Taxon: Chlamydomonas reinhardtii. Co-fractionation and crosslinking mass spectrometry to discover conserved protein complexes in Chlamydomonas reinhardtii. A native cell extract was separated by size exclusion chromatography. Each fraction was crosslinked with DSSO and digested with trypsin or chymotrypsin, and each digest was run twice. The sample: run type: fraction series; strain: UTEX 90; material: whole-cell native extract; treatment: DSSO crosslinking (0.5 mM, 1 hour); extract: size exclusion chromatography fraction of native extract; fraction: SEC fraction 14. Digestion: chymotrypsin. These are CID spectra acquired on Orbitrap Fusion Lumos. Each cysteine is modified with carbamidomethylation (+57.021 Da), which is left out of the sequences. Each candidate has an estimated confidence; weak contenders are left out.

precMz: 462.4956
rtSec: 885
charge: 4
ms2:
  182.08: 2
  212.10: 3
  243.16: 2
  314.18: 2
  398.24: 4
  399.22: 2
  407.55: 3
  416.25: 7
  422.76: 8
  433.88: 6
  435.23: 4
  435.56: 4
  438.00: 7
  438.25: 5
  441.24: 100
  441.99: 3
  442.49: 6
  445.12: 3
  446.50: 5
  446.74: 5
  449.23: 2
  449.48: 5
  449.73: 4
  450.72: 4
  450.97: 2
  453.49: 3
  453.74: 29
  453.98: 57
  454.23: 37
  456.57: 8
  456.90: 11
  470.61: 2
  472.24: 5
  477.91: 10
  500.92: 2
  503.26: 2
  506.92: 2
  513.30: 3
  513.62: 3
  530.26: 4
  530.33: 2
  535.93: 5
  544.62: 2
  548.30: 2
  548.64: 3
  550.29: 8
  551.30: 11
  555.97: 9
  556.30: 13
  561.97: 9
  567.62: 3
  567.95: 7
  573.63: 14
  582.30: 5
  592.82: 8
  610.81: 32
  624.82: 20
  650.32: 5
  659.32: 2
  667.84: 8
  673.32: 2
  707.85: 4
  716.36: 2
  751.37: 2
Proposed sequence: KLSSPNGGM(ox)DKKRLHY
Certainty: 99%
Modifications: oxidation on M9 | Calculated monoisotopic mass: 1845.9520 Da | Mass error: +0.7 ppm | Protein match: 60S ribosomal protein L7 (CHLRE_12g537800v5, A0A2K3D598) | Taxon: Chlamydomonas reinhardtii | Measured neutral mass: 1845.953 Da
Fragment matches:
m/z 182.08: y1
m/z 314.18: b6^2+
m/z 398.24: b4-18
m/z 399.22: b4-17
m/z 407.55: y10^3+
m/z 416.25: b4
m/z 422.76: y6^2+
m/z 446.50: precursor-64^4+
m/z 446.74: precursor-64^4+ isotope
m/z 477.91: y12^3+
m/z 506.92: y13^3+
m/z 513.30: b5
m/z 535.93: y14^3+
m/z 555.97: b15^3+
m/z 556.30: b15^3+ isotope
m/z 573.63: y15^3+
m/z 582.30: y9^2+
m/z 610.81: y10^2+
m/z 659.32: y11-17^2+
m/z 667.84: y11^2+
m/z 707.85: y12-17^2+
m/z 716.36: y12^2+
m/z 751.37: y13-17^2+